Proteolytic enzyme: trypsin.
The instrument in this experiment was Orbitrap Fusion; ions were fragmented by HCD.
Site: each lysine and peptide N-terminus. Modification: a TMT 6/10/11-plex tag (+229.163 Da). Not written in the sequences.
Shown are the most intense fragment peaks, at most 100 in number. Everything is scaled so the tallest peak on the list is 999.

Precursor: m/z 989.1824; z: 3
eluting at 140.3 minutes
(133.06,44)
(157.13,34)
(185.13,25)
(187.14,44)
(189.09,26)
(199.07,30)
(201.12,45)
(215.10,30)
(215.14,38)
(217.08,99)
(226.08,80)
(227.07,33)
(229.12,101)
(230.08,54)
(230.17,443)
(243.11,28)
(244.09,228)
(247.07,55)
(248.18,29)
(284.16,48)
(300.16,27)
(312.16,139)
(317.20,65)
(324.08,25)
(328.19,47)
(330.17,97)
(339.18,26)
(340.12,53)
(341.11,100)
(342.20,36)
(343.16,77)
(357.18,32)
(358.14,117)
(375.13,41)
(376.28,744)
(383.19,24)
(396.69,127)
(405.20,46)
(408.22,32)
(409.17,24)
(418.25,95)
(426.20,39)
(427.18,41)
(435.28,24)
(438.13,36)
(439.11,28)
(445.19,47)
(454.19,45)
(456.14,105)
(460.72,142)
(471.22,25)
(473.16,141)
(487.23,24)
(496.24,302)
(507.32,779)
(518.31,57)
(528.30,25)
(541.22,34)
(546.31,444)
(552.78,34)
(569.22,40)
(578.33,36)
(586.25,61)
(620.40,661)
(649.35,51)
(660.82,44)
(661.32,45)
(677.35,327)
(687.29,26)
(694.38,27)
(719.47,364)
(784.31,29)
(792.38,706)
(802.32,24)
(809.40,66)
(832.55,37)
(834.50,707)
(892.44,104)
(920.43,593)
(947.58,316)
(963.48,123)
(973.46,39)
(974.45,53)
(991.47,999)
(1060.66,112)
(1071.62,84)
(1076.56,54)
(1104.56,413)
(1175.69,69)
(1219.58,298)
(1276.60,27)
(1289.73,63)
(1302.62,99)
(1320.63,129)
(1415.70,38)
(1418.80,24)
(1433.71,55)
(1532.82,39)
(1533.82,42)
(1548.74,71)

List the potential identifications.
STQMDQAIDTLDQNDLIDVLMK
Conf.: firm

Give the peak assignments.
991.47 [b7+] | 507.32 [y2+] | 376.28 [y1+] | 834.50 [y5+] | 792.38 [b5+] | 620.40 [y3+] | 920.43 [b6+] | 546.31 [b3+] | 230.17 [cleaved tag] | 1104.56 [b8+] | 719.47 [y4+] | 677.35 [b4+] | 947.58 [y6+] | 1219.58 [b9+] | 244.09 [internal-DQ] | 473.16 [internal-DQND] | 312.16 [internal-IDT-H2O] | 1320.63 [b10+] | 963.48 [a7+] | 358.14 [internal-DQN] | 1060.66 [y7+] | 892.44 [a6+] | 229.12 [internal-ID] | 1302.62 [b10-H2O+] | 217.08 [internal-DT] | 330.17 [internal-IDT] | 418.25 [b2+] | 343.16 [internal-NDL] | 1548.74 [b12+] | 1175.69 [y8+] | 317.20 [b1+] | 1289.73 [y9+] | 518.31 [a3+] | 247.07 [internal-MD] | 1433.71 [b11+] | 1076.56 [a8+] | 230.08 [internal-ND] | 974.45 [b7-NH3+] | 649.35 [a4+] | 445.19 [internal-DTLD] | 328.19 [internal-IDV] | 201.12 [internal-ID-CO] | 187.14 [internal-TL-CO] | 1533.82 [y11+ M+1] | 375.13 [internal-QMD] | 1532.82 [y11+] | 973.46 [b7-H2O+] | 1415.70 [b11-H2O+] | 215.14 [internal-TL] | 342.20 [internal-DLI] | 157.13 [internal-AI-CO] | 357.18 [internal-LDQ] | 199.07 [internal-DT-H2O] | 215.10 [internal-DV] | 243.11 [internal-QN] | 300.16 [internal-AID] | 189.09 [internal-DT-CO] | 528.30 [b3-H2O+] | 185.13 [internal-AI] | 471.22 [internal-LDQN]

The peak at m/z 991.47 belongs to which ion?
For m/z 991.47, the assignment is b7+: the first 7 residues (STQMDQA), charge 1+.